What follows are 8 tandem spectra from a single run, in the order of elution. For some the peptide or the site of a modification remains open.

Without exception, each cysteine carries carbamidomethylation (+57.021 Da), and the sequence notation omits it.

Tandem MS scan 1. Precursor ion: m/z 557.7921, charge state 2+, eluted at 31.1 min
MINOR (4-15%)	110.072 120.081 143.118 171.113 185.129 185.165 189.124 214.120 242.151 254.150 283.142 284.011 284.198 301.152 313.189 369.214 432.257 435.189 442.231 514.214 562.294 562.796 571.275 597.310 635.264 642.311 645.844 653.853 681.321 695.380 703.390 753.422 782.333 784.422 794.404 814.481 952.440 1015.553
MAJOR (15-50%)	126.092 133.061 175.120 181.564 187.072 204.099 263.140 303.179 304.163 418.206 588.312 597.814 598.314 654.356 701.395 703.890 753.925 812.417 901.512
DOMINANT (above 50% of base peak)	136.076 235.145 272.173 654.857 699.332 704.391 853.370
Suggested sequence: K[+42.0106]AAEEAGIVAN [confident, 98%]
Explained peaks:
126.092: imm(K(ac)-NH3)
133.061: y1
143.118: a1
187.072: y2-NH3
204.099: y2
242.151: b2
313.189: b3
442.231: b4
571.275: b5
642.311: b6
681.321: b7-H2O
699.332: b7
784.422: a8
794.404: b8-H2O
812.417: b8

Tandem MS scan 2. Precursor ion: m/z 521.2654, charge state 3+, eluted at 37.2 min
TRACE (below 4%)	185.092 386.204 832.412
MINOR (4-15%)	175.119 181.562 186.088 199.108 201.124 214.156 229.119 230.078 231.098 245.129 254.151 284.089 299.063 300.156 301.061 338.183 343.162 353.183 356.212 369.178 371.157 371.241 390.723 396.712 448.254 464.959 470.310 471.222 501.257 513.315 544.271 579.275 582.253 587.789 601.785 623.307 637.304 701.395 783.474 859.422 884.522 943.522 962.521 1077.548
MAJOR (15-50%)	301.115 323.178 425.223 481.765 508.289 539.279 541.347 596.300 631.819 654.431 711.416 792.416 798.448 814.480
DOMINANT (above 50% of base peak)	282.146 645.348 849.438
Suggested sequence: EK[+42.0106]ANDIGFHK[+42.0106]YR [fairly confident, 90%]
Explained peaks:
175.119: y1
186.088: internal AN
201.124: internal DI-CO
229.119: internal DI
230.078: internal ND
282.146: b2-H2O
300.156: b2
301.115: internal AND
323.178: y4(2+)
338.183: y2
343.162: internal NDI
353.183: b3-H2O
396.712: y5(2+)
425.223: y6(2+)
471.222: internal K[+42.0106]AND
481.765: y7(2+)
508.289: y3
539.279: y8(2+)
582.253: b5-H2O
587.789: y9-NH3(2+)
596.300: y9(2+)
623.307: y10-NH3(2+)
631.819: y10(2+)
645.348: y4
792.416: y5
832.412: y6-NH3
849.438: y6
962.521: y7
1077.548: y8

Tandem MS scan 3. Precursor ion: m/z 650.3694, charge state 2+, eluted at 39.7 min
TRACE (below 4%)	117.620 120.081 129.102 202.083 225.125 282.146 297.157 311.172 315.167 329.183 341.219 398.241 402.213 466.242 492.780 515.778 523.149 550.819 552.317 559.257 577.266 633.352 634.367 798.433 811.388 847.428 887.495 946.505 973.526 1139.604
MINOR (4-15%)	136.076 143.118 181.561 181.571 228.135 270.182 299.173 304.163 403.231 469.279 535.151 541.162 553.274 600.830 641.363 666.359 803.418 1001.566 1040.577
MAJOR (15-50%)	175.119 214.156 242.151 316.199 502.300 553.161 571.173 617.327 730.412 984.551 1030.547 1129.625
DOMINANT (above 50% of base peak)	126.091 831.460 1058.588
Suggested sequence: K[+42.0106]AGK[+42.0106]TLDVVER [fairly confident, 90%]
Explained peaks:
126.091: imm(K(ac)-NH3)
143.118: a1
175.119: y1
214.156: a2
225.125: b2-NH3
228.135: internal GK[+42.0106]
242.151: b2
282.146: b3-NH3
299.173: b3
304.163: y2
311.172: internal GK[+42.0106]T-H2O
329.183: internal GK[+42.0106]T
403.231: y3
469.279: b4
502.300: y4
552.317: b5-H2O
617.327: y5
641.363: prec-H2O(2+)
730.412: y6
798.433: b7
831.460: y7
1001.566: y8
1040.577: y9-H2O
1058.588: y9
1129.625: y10

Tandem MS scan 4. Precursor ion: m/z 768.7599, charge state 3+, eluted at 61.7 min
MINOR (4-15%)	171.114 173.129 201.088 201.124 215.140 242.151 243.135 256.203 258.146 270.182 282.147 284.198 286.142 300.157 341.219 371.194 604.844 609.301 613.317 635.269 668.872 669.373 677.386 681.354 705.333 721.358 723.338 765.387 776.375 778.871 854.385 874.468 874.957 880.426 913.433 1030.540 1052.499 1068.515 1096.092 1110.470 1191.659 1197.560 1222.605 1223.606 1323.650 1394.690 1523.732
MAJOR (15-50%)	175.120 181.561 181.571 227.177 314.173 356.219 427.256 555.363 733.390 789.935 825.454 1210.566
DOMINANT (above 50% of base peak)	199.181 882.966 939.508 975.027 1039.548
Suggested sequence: LLEAIDAIEQPSRPTDK[+42.0106]PLR [confident, 99%]
Explained peaks:
175.120: y1
199.181: a2
201.088: internal EA
215.140: internal LE-CO
227.177: b2
243.135: internal LE
258.146: internal DK[+42.0106]-CO
286.142: internal DK[+42.0106]
300.157: internal AID
314.173: internal LEA
356.219: b3
371.194: internal IEQ
427.256: b4
555.363: y4
604.844: y10(2+)
668.872: y11(2+)
669.373: y11(2+)+i
733.390: y12(2+)
789.935: y13(2+)
825.454: y14(2+)
882.966: y15(2+)
939.508: y16(2+)
975.027: y17(2+)
1030.540: y18-H2O(2+)
1039.548: y18(2+)
1096.092: y19(2+)
1191.659: y10-NH3

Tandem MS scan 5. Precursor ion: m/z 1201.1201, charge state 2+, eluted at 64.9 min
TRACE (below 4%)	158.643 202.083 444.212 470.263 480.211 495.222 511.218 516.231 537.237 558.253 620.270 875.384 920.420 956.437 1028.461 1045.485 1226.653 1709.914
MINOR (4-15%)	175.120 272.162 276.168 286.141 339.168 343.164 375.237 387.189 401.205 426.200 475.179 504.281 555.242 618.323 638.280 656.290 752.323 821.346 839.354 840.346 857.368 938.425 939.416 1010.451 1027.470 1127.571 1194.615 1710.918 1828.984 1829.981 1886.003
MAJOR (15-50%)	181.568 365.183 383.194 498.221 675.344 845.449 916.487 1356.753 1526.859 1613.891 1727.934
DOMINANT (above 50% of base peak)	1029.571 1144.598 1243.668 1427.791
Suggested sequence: ETK[+42.0106]DGTNSVAIVDLAK[+42.0106]GNEVTR [fairly confident, 90%]
Explained peaks:
175.120: y1
202.083: internal NS
272.162: internal TK[+42.0106]
276.168: y2
286.141: internal K[+42.0106]D
343.164: internal K[+42.0106]DG
375.237: y3
383.194: b3-H2O
387.189: internal TK[+42.0106]D
401.205: b3
444.212: internal TK[+42.0106]DG
470.263: internal DLAK[+42.0106]
498.221: b4-H2O
504.281: y4
516.231: b4
555.242: b5-H2O
618.323: y5
656.290: b6-H2O
675.344: y6
845.449: y7
857.368: b8-H2O
875.384: b8
916.487: y8
956.437: b9-H2O
1027.470: b10-H2O
1028.461: b10-NH3
1029.571: y9
1045.485: b10
1127.571: y10-NH3
1144.598: y10
1226.653: y11-NH3
1243.668: y11
1356.753: y12
1427.791: y13
1526.859: y14
1613.891: y15
1709.914: y16-H2O
1710.918: y16-NH3
1727.934: y16
1828.984: y17
1829.981: y17+i
1886.003: y18

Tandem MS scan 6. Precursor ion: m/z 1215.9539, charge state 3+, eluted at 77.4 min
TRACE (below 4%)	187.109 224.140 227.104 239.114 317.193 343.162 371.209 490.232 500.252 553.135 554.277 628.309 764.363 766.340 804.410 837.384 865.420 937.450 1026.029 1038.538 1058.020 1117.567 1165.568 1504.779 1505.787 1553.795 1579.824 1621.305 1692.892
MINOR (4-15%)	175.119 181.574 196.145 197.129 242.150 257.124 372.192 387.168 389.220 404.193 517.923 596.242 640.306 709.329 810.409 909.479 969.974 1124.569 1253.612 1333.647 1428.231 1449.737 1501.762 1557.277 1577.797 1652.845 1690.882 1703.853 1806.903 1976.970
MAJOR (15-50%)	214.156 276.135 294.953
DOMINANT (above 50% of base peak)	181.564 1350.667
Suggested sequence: QIFQQFGK[+42.0106]DLLATHGNDIQVPESQVK[+42.0106]SNYTR [doubtful, 35%]; alternatively other [leaning, 65%]
Explained peaks:
175.119: y1
197.129: internal VP
214.156: a2
224.140: b2-H2O
227.104: internal PE
239.114: internal TH
242.150: b2
257.124: internal QQ
276.135: internal FQ
343.162: internal GK[+42.0106]D
371.209: b3-H2O
372.192: b3-NH3
389.220: b3
404.193: internal FQQ
490.232: internal FGK[+42.0106]D
500.252: b4-NH3
554.277: y9-NH3(2+)
628.309: b5-NH3
640.306: y5
810.409: y6
909.479: y7
969.974: b17-NH3(2+)
1026.029: b18-H2O(2+)
1124.569: y9
1253.612: y10
1333.647: y11-NH3
1350.667: y11
1449.737: y12
1577.797: y13
1652.845: b14-NH3
1690.882: y14
1976.970: y17

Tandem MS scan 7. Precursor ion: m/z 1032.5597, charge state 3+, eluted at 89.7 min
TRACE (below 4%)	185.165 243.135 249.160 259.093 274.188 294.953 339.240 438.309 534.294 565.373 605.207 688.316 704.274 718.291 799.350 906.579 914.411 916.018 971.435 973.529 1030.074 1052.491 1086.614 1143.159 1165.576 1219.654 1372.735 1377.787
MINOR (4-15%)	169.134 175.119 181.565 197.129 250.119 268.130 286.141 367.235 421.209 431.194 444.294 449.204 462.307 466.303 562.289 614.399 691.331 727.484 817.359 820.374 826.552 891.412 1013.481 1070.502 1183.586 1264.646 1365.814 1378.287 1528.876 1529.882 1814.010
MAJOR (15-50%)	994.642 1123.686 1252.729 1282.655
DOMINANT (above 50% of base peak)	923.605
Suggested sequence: VIGSDSEEPVGLVPSTYIEEAPVLK[+42.0106]K[+42.0106]VR [fairly confident, 90%]
Explained peaks:
169.134: internal PV-CO
175.119: y1
185.165: a2
197.129: internal PV
243.135: internal IE
259.093: internal EE
268.130: internal PST-H2O
274.188: y2
286.141: internal PST
367.235: internal PVGL
444.294: y3
449.204: internal PSTY
462.307: y7(2+)
466.303: internal PVGLV
562.289: internal PSTYI
614.399: y4
688.316: b7
691.331: internal PSTYIE
727.484: y5
799.350: b8-H2O
817.359: b8
826.552: y6
906.579: y7-NH3
914.411: b9
923.605: y7
994.642: y8
1013.481: b10
1052.491: b11-H2O
1070.502: b11
1123.686: y9
1165.576: b12-H2O
1183.586: b12
1252.729: y10
1264.646: b13-H2O
1282.655: b13
1365.814: y11
1528.876: y12
1529.882: y12+i
1814.010: y15

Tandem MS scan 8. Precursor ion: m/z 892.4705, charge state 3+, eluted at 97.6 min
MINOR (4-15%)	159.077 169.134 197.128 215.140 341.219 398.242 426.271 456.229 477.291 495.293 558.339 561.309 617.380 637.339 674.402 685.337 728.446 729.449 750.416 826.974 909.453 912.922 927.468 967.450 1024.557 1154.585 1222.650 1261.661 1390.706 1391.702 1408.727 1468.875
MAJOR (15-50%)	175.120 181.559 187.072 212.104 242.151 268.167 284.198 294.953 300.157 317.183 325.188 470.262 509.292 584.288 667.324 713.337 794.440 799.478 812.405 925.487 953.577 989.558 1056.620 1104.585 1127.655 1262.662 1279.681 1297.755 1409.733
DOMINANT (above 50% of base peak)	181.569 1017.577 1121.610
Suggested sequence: DAIK[+42.0106]PNLMQTLEGTPVLVHAGPFAN [confident, 99%]
Explained peaks:
159.077: a2
187.072: b2
300.157: b3
325.188: internal PNL
456.229: internal PNLM
470.262: b4
495.293: internal IK[+42.0106]PN
561.309: y11(2+)
584.288: internal PNLMQ
617.380: internal PVLVHA
685.337: internal PNLMQT
713.337: y7
794.440: b7
812.405: y8
925.487: b8
1024.557: y10
1104.585: y11-NH3
1121.610: y11
1154.585: b10
1222.650: y12
1261.661: y13-H2O
1262.662: y13-NH3
1279.681: y13
1390.706: y14-H2O
1391.702: y14-NH3
1408.727: y14
1409.733: y14+i

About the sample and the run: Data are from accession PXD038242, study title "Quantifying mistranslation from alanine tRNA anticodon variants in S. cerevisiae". Species of origin: Saccharomyces cerevisiae. Experimental condition: material: cells; medium: medium lacking leucine and uracil. The proteins underwent trypsin digestion. How were the spectra acquired? On Orbitrap Eclipse, using HCD.